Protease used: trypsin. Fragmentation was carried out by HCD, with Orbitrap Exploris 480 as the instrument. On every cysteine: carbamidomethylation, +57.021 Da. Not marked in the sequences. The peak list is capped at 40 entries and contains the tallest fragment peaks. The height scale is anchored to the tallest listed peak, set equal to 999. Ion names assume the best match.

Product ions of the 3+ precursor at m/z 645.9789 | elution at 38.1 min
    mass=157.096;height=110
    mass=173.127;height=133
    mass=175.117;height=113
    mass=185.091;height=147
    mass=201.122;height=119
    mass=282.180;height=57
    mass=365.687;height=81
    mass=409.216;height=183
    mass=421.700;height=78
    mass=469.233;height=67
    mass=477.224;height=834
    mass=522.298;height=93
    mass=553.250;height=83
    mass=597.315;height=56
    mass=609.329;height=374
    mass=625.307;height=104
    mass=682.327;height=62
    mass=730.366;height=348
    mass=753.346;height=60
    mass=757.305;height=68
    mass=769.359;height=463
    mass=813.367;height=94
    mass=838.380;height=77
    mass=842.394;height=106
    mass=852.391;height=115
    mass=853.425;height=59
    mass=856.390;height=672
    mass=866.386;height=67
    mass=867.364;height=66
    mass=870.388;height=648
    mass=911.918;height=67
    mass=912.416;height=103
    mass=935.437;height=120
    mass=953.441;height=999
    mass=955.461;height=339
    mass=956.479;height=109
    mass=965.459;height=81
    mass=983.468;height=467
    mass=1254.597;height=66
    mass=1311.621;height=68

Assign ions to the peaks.
175.12: y(1) +R
409.22: y(3) +YA
522.30: y(4) +I
609.33: y(5) +S
769.36: y(6) +C
856.39: y(7) +S
953.44: y(8) +P
477.22: y(8)++
753.35: y(14)++
911.92: y(17)++ +SVM
201.12: b(2) +IS
625.31: b(6)
682.33: b(7) +G
813.37: b(8) +M
870.39: b(9) +G
983.47: b(10) +I
838.38: y(7)-H2O
935.44: y(8)-H2O
282.18: b(3)-H2O
965.46: b(10)-H2O
173.13: a(2)
597.32: a(6)
842.39: a(9)
157.10: internal PS-CO
185.09: internal PS
912.42: y(17)++ iso1

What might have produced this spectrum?
1) ISVMGHGMGIPSCSIYAR - 99%

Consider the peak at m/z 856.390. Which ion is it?
The ion observed at m/z 856.390 is y(7). It represents the last 7 residues (SCSIYAR), charge 1+.

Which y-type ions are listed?
y1, y3, y4, y5, y6, y7, y8, y14 and y17.

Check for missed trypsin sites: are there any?
No.